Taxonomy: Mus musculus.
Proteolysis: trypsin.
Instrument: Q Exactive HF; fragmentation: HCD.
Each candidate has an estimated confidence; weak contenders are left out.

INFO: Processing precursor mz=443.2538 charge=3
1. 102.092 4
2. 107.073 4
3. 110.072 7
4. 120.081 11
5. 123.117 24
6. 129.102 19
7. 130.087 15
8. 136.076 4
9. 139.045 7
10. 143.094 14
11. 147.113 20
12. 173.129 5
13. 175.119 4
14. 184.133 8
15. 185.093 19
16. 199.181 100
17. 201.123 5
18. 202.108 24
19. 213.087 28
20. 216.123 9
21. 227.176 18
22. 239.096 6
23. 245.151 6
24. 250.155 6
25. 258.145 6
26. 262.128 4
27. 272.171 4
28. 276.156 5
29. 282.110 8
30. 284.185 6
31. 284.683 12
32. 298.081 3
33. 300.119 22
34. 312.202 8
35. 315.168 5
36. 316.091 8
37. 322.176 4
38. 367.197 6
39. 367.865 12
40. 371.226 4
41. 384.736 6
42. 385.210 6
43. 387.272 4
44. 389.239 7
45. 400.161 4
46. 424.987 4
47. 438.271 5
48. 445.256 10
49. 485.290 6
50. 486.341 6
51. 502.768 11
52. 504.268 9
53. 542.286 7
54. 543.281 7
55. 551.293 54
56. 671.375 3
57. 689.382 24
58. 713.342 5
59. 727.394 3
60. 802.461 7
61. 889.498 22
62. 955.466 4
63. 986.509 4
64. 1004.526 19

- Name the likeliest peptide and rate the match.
  LIPDSIGKDIEK (prob. 0.99)

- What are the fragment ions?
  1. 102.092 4 [?]
2. 107.073 4 [?]
3. 110.072 7 [?]
4. 120.081 11 [?]
5. 123.117 24 [?]
6. 129.102 19 [y1-H2O]
7. 130.087 15 [y1-NH3]
8. 136.076 4 [?]
9. 139.045 7 [?]
10. 143.094 14 [?]
11. 147.113 20 [y1]
12. 173.129 5 [int(SI-CO)]
13. 175.119 4 [?]
14. 184.133 8 [?]
15. 185.093 19 [int(PD-CO)]
16. 199.181 100 [a2]
17. 201.123 5 [int(SI)]
18. 202.108 24 [?]
19. 213.087 28 [int(PD)]
20. 216.123 9 [?]
21. 227.176 18 [b2]
22. 239.096 6 [?]
23. 245.151 6 [?]
24. 250.155 6 [?]
25. 258.145 6 [y2-H2O]
26. 262.128 4 [?]
27. 272.171 4 [?]
28. 276.156 5 [y2]
29. 282.110 8 [int(PDS-H2O)]
30. 284.185 6 [?]
31. 284.683 12 [?]
32. 298.081 3 [?]
33. 300.119 22 [int(PDS)]
34. 312.202 8 [?]
35. 315.168 5 [?]
36. 316.091 8 [?]
37. 322.176 4 [?]
38. 367.197 6 [?]
39. 367.865 12 [y10 3+]
40. 371.226 4 [y3-H2O]
41. 384.736 6 [?]
42. 385.210 6 [?]
43. 387.272 4 [?]
44. 389.239 7 [y3]
45. 400.161 4 [?]
46. 424.987 4 [?]
47. 438.271 5 [?]
48. 445.256 10 [y8 2+]
49. 485.290 6 [?]
50. 486.341 6 [?]
51. 502.768 11 [y9 2+]
52. 504.268 9 [y4]
53. 542.286 7 [y10-H2O 2+]
54. 543.281 7 [?]
55. 551.293 54 [y10 2+]
56. 671.375 3 [y6-H2O]
57. 689.382 24 [y6]
58. 713.342 5 [?]
59. 727.394 3 [?]
60. 802.461 7 [y7]
61. 889.498 22 [y8]
62. 955.466 4 [?]
63. 986.509 4 [y9-H2O]
64. 1004.526 19 [y9]